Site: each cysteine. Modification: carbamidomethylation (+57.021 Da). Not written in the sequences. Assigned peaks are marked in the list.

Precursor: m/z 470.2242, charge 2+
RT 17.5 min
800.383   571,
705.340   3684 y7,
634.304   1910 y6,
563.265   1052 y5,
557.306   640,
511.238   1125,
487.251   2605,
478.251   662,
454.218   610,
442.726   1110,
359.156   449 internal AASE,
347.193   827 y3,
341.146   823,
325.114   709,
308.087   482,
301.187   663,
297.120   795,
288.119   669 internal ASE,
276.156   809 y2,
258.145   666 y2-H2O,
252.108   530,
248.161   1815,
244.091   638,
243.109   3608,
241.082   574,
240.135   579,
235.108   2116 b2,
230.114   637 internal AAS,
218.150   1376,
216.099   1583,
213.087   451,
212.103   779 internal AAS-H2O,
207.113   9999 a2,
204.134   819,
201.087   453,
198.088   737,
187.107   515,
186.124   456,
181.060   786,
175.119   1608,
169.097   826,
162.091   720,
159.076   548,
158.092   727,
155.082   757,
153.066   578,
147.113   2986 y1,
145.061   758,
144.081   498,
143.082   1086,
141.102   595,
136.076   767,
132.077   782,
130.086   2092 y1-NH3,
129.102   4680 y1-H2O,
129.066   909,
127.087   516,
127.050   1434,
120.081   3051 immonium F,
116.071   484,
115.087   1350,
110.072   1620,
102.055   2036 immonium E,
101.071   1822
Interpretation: SFAASEAEK, probability 99%
Molecular formula: C40H62N10O16
Intensity explained: 47%
Taxon: Chlorella vulgaris
Order taken from the database: S1-F2, S5-E6

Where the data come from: Source species: Chlorella vulgaris. The study compares protein extraction from the green alga Chlorella vulgaris by classical microwave treatment and by a self-developed spark discharge (plasma), and looks at protein modifications to judge which method is gentler. Proteins were recovered from the supernatant and the pellet, processed either directly after treatment or after 2 h incubation on ice. Sample details: material: whole cells; treatment: spark discharge; extract: pellet; time: directly processed. Proteins were cut into peptides with trypsin. Peptides were fragmented with HCD and the spectra were recorded on Q Exactive.